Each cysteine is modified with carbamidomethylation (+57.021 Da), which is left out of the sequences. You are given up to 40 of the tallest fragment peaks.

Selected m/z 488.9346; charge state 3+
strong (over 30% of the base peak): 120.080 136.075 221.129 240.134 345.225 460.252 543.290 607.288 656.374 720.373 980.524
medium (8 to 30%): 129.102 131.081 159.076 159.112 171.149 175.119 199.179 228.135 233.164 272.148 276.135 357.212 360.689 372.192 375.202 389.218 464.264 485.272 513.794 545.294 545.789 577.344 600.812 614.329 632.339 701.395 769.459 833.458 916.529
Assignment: ASVVQFLLM[Oxidation]N[Deamidated]GLR (secure)
Mods: oxidation on M9 and deamidation on N10
Chemical formula: C65H109N17O19S
Monoisotopic mass: 1463.7806 Da
Matched intensity: 75%
Bond coverage: 9 of 12
Neutral mass: 1463.782 Da
Fragment annotation: y1+ 175.119, y3+ 345.225, y4+ 460.252, y5+ 607.288, y6+ 720.373, y6++ 360.689, y7+ 833.458, y8+ 980.524, b2+ 159.076, b4+ 357.212, b5+ 485.272, b6+ 632.339, y5-CH4SO+ 543.290, y6-CH4SO+ 656.374, y7-CH4SO+ 769.459, y8-CH4SO+ 916.529, b3-H2O+ 240.134, b6-H2O+ 614.329, a2+ 131.081, int(VQ) 228.135, int(QF) 276.135, int(VQF) 375.202, int(QFL) 389.218, immonium F 120.080

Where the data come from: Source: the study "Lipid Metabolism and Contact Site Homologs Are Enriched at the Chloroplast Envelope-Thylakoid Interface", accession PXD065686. The biological material was derived from Lathyrus oleraceus. Recorded for this sample: material: chloroplast membrane fraction; extract: sucrose gradient membrane fraction, in-gel tryptic digest. Digest: trypsin. Spectra from Orbitrap Eclipse.